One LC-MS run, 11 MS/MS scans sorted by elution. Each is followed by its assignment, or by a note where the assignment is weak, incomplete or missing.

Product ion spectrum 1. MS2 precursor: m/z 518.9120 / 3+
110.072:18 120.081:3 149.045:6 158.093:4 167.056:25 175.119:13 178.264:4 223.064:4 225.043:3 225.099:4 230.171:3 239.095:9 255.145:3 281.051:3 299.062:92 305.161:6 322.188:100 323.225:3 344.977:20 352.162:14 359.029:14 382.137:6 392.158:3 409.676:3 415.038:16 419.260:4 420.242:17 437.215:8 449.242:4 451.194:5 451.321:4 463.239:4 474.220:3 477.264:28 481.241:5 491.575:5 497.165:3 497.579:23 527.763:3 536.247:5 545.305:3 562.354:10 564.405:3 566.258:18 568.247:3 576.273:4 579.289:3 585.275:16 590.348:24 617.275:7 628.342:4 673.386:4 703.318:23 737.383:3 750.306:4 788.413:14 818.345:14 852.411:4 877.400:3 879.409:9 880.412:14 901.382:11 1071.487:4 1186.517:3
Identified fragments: 175.119 [y1 +R], 322.188 [y2 +F], 437.215 [y3 +D], 566.258 [y4 +E], 703.318 [y5 +H], 352.162 [y5^2], 818.345 [y6 +D], 409.676 [y6^2], 568.247 [y9^2 +GLM(ox)], 420.242 [b1 +(tmtpro)-N(deam)], 477.264 [b2 +G], 590.348 [b3 +L], 737.383 [b4 +M(ox)], 852.411 [b5 +D], 617.275 [b8^2 +HED], 158.093 [y1-NH3], 305.161 [y2-NH3], 901.382 [y7-CH4SO], 1071.487 [y9-CH4SO], 536.247 [y9-CH4SO^2], 673.386 [b4-CH4SO], 788.413 [b5-CH4SO], 562.354 [a3], 497.579 [prec-CH4SO^3], 382.137 [DHE internal], 497.165 [DHED internal], 110.072 [immonium H], 120.081 [immonium F]
Rank 1: (tmtpro)-N(deam)GLM(ox)DHEDFR - very strong

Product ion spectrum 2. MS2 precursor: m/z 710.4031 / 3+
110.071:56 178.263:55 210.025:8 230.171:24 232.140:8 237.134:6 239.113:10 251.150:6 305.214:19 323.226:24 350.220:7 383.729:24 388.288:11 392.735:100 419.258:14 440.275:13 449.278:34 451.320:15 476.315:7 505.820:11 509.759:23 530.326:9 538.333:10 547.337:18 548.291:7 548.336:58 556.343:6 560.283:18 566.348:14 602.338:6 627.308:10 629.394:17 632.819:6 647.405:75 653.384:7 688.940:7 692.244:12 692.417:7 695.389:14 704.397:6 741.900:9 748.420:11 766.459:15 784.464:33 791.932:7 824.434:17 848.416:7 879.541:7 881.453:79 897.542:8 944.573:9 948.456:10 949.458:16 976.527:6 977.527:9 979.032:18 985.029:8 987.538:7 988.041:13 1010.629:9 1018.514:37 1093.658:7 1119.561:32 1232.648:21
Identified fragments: nothing assigned
Rank 1: no peptide assigned

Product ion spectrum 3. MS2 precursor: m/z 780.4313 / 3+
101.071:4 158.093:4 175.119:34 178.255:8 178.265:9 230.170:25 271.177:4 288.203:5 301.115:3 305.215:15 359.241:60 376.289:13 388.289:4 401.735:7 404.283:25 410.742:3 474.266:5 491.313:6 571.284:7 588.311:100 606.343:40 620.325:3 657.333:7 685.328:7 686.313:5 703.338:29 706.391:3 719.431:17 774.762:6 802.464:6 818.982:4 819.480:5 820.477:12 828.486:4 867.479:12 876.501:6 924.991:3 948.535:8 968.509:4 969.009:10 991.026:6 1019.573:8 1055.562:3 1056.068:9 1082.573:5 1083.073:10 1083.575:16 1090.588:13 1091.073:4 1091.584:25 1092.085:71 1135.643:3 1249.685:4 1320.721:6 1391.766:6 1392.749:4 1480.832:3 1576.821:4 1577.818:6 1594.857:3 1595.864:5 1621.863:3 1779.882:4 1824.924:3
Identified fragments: 175.119 [y1 +R], 288.203 [y2 +L], 359.241 [y3 +A], 474.266 [y4 +D], 588.311 [y5 +N], 703.338 [y6 +N(deam)], 1135.643 [y7 +K(tmtpro)], 1249.685 [y8 +N], 1320.721 [y9 +A], 1391.766 [y10 +A], 867.479 [y13^2 +LTQ], 924.991 [y14^2 +D], 968.509 [y15^2 +S], 404.283 [b1 +(tmtpro)-V], 491.313 [b2 +S], 606.343 [b3 +D], 719.431 [b4 +L], 820.477 [b5 +T], 948.535 [b6 +Q], 1019.573 [b7 +A], 818.982 [b10^2 +ANK(tmtpro)], 876.501 [b11^2 +N(deam)], 991.026 [b13^2 +ND], 158.093 [y1-NH3], 271.177 [y2-NH3], 571.284 [y5-NH3], 685.328 [y6-H2O], 686.313 [y6-NH3], 802.464 [b5-H2O], 376.289 [a1], 774.762 [prec-NH3^3], 301.115 [NDA internal], 101.071 [immonium Q], 305.215 [tag ion], 819.480 [b10^2 13C]
Rank 1: (tmtpro)-VSDLTQAANK(tmtpro)N(deam)NDALR - very strong

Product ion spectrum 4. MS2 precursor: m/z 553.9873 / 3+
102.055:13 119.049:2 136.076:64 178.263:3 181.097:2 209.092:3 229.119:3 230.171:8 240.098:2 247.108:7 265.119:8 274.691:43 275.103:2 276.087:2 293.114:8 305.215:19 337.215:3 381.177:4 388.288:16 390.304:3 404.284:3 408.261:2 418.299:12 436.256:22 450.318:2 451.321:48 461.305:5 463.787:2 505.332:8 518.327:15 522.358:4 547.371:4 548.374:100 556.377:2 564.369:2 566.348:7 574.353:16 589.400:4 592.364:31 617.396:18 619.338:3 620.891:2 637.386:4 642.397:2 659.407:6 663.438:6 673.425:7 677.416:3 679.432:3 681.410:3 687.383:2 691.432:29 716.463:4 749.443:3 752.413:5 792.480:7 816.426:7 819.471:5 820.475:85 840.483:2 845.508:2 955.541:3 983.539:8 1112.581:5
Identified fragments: 451.321 [y1 +K(tmtpro)], 548.374 [y2 +P], 274.691 [y2^2], 677.416 [y3 +E], 840.483 [y4 +Y], 418.299 [b1 +(tmtpro)-L], 505.332 [b2 +S], 592.364 [b3 +S], 691.432 [b4 +V], 820.475 [b5 +E], 983.539 [b6 +Y], 1112.581 [b7 +E], 659.407 [y3-H2O], 574.353 [b3-H2O], 673.425 [b4-H2O], 390.304 [a1], 564.369 [a3], 663.438 [a4], 792.480 [a5], 955.541 [a6], 229.119 [VE internal], 265.119 [EY-CO internal], 275.103 [EY-H2O internal], 293.114 [EY internal], 102.055 [immonium E], 136.076 [immonium Y], 305.215 [tag ion]
Rank 1: (tmtpro)-LSSVEYEPK(tmtpro) - very strong

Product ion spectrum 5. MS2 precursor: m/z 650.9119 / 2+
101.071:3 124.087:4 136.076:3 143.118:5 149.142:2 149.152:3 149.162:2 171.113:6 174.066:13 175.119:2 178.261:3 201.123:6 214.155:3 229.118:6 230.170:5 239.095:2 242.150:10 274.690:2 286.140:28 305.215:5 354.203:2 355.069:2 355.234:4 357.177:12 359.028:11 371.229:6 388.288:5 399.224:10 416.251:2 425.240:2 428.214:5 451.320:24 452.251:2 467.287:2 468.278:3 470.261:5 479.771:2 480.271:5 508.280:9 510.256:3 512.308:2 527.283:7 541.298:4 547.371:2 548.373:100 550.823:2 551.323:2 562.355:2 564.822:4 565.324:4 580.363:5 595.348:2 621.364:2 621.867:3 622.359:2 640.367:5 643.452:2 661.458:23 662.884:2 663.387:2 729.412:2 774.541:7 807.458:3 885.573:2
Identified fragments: 451.320 [y1 +K(tmtpro)], 548.373 [y2 +P], 661.458 [y3 +L], 774.541 [y4 +I], 171.113 [b2 +AV], 286.140 [b3 +D], 399.224 [b4 +L], 527.283 [b5 +Q], 640.367 [b6 +I], 885.573 [y5-NH3], 510.256 [b5-NH3], 622.359 [b6-H2O], 143.118 [a2], 371.229 [a4], 201.123 [DL-CO internal], 214.155 [LQ-CO internal], 229.118 [DL internal], 242.150 [LQ internal], 355.234 [LQI internal], 357.177 [DLQ internal], 470.261 [DLQI internal], 101.071 [immonium Q], 305.215 [tag ion]
Rank 1: AVDLQILPK(tmtpro) - very strong

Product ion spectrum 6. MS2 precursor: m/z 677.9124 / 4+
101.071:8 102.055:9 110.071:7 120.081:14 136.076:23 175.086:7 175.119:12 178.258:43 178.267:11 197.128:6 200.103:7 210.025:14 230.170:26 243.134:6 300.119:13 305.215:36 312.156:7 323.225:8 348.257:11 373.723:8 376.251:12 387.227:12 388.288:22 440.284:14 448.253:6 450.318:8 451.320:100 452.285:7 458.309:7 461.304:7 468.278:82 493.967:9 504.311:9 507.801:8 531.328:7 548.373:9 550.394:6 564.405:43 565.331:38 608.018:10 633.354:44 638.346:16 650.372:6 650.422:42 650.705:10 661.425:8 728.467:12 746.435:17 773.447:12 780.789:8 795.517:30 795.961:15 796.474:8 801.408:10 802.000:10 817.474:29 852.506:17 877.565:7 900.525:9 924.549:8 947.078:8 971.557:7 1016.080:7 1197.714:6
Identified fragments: 451.320 [y1 +K(tmtpro)], 564.405 [y2 +L], 877.565 [y5 +AEL], 376.251 [b1 +(tmtpro)-A], 504.311 [b2 +Q], 633.354 [b3 +E], 746.435 [b4 +I], 817.474 [b5 +A], 971.557 [b7 +PG], 1016.080 [b14^2], 348.257 [a1], 773.447 [PGDK(tmtpro)A internal], 101.071 [immonium Q], 102.055 [immonium E], 305.215 [tag ion]
Rank 1: (tmtpro)-AQEIAPGDK(tmtpro)AIQAELLK(tmtpro) selected as M+1 - very strong

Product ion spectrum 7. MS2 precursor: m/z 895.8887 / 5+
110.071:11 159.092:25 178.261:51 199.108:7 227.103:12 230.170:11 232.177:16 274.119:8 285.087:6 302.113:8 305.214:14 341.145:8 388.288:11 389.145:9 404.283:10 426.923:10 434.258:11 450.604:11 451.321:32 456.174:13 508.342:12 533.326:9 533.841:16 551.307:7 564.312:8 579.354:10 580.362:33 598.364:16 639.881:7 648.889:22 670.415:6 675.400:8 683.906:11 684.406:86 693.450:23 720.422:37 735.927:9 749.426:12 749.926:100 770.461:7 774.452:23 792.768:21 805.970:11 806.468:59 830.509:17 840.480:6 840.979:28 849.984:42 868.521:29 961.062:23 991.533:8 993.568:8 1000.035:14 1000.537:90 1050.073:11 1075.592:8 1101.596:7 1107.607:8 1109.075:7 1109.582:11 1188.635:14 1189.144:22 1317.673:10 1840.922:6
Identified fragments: 451.321 [y1 +K(tmtpro)], 580.362 [y2 +E], 693.450 [y3 +I], 830.509 [y4 +H], 993.568 [y5 +Y], 1107.607 [y6 +N], 770.461 [y7^2 +K(tmtpro)], 868.521 [y9^2 +PV], 579.354 [y9^3], 961.062 [y12^2 +GGA], 1075.592 [y14^2 +ND], 1188.635 [y16^2 +PE], 792.768 [y16^3], 434.258 [b1 +(tmtpro)-E], 533.326 [b2 +V], 533.841 [b4^2 +TK(tmtpro)], 598.364 [b5^2 +E], 648.889 [b6^2 +T], 684.406 [b7^2 +A], 749.926 [b8^2 +M], 806.468 [b9^2 +L], 849.984 [b10^2 +S], 1000.537 [b12^2 +WD], 1050.073 [b13^2 +V], 639.881 [b6-H2O^2], 675.400 [b7-H2O^2], 840.979 [b10-H2O^2], 991.533 [b12-H2O^2], 199.108 [PE-CO internal], 227.103 [PE internal], 274.119 [SW internal], 302.113 [WD internal], 341.145 [PEN internal], 389.145 [SWD internal], 456.174 [PEND internal], 110.071 [immonium H], 159.092 [immonium W], 305.214 [tag ion], 1189.144 [y16^2 13C]
Rank 1: (tmtpro)-EVTK(tmtpro)ETAMLSWDVPENDGGAPVK(tmtpro)NYHIEK(tmtpro) selected as M+1 - strong

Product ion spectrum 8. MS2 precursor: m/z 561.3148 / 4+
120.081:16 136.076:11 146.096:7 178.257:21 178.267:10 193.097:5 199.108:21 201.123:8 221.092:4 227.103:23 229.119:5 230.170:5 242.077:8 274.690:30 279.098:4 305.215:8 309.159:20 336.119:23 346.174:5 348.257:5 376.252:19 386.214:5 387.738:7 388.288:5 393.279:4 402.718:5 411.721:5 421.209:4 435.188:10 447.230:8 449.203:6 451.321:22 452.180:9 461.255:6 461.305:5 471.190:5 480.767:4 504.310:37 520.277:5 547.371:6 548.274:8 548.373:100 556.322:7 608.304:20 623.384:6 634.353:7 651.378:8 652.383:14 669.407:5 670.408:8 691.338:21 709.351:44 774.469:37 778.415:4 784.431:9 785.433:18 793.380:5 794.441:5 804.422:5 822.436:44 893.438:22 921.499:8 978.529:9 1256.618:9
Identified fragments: 451.321 [y1 +K(tmtpro)], 548.373 [y2 +P], 274.690 [y2^2], 774.469 [y4 +PE], 387.738 [y4^2], 608.304 [b3 +(tmtpro)-GMN(deam)], 709.351 [b4 +T], 822.436 [b5 +L], 921.499 [b6 +V], 978.529 [b7 +G], 1256.618 [b9 +YD], 691.338 [b4-H2O], 804.422 [b5-H2O], 794.441 [a5], 193.097 [GY-CO internal], 199.108 [PE-CO internal], 201.123 [DL-CO internal], 221.092 [GY internal], 227.103 [PE internal], 229.119 [DL internal], 279.098 [YD internal], 336.119 [GYD internal], 435.188 [VGYD internal], 449.203 [GYDL internal], 136.076 [immonium Y], 305.215 [tag ion]
Rank 1: (tmtpro)-GMN(deam)TLVGYDLVPEPK(tmtpro) - strong

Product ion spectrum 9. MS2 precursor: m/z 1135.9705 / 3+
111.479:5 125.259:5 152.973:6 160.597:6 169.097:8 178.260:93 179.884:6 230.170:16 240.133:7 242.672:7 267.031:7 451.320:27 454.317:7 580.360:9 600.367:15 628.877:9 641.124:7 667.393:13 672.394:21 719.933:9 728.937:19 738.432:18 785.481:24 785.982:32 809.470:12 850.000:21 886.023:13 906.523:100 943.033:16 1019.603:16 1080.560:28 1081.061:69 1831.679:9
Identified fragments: 451.320 [y1 +K(tmtpro)], 580.360 [y2 +E], 667.393 [y3 +S], 738.432 [y4 +A], 809.470 [y5 +A], 906.523 [y6 +P], 1019.603 [y7 +I], 454.317 [b3^2 +(tmtpro)-AK(tmtpro)V], 600.367 [b5^2 +YE], 628.877 [b6^2 +G], 672.394 [b7^2 +S], 728.937 [b8^2 +I], 785.481 [b9^2 +L], 850.000 [b10^2 +E], 943.033 [b12^2 +AD], 1080.560 [b14^2 +C(cam)D], 719.933 [b8-H2O^2], 169.097 [PA internal], 240.133 [PAA internal], 785.982 [b9^2 13C], 1081.061 [b14^2 13C]
Rank 1: (tmtpro)-AK(tmtpro)VYEGSILEADC(cam)DILIPAASEK(tmtpro) selected as M+1 - very strong

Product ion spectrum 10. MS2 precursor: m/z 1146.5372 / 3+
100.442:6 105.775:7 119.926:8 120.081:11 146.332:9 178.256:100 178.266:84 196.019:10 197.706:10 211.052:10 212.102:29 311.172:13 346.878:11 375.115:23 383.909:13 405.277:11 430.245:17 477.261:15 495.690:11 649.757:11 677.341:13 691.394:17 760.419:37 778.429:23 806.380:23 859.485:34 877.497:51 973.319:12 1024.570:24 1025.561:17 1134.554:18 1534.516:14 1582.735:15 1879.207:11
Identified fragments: 677.341 [y5], 806.380 [y6 +E], 1134.554 [y9 +TNI], 477.261 [b2 +(tmtpro)-GD], 691.394 [b4 +IT], 778.429 [b5 +S], 877.497 [b6 +V], 1024.570 [b7 +F], 760.419 [b5-H2O], 859.485 [b6-H2O], 120.081 [immonium F]
Rank 1: (tmtpro)-GDITSVFC(cam)MTEPN(deam)VSSSDATNIEC(cam)TIQR - weak; else (tmtpro)-GDITSVFC(cam)MTEPNVSSSDATNIEC(cam)TIQR selected as M+1 - weak
A deamidated peptide is hard to tell from a heavier isotope of the unmodified one.

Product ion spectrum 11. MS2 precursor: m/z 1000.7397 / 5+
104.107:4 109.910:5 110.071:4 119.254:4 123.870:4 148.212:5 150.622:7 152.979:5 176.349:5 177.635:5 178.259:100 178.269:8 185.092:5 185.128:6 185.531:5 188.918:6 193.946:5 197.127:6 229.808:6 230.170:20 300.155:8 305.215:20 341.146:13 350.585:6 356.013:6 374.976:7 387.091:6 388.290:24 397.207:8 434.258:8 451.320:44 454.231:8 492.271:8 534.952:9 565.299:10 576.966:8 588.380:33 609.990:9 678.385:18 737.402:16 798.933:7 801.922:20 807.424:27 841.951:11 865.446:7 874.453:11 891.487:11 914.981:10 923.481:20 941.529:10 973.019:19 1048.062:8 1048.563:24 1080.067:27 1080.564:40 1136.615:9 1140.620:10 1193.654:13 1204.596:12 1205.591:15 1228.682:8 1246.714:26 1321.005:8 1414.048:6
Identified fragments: 451.320 [y1 +K(tmtpro)], 588.380 [y2 +H], 1246.714 [y8], 1228.682 [y17^2], 434.258 [b1 +(tmtpro)-E], 565.299 [b2 +M], 678.385 [b3 +I], 807.424 [b4 +E], 737.402 [b7^2 +SM(ox)K(tmtpro)], 801.922 [b8^2 +E], 923.481 [b11^2 +GSV], 973.019 [b12^2 +V], 1080.067 [b14^2 +VD], 1136.615 [b15^2 +L], 300.155 [DLA internal], 397.207 [PGEL internal], 110.071 [immonium H], 305.215 [tag ion], 1080.564 [b14^2 13C]
Rank 1: (tmtpro)-EMIESM(ox)K(tmtpro)EGSVVVDLAAEAGGNFETTK(tmtpro)PGELYVHK(tmtpro) selected as M+1 - strong

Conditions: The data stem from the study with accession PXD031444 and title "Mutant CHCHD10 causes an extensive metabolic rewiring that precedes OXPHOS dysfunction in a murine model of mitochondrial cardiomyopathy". Origin (species): Mus musculus. Heart tissue was minced, homogenized and lysed in 9 M urea, 50 mM Tris pH 8 with phosphatase and protease inhibitors. LC-MS/MS was run on an Orbitrap Fusion Lumos. Experimental condition: material: heart. The digestion used trypsin. MS instrument: Orbitrap Fusion Lumos | fragmentation: HCD.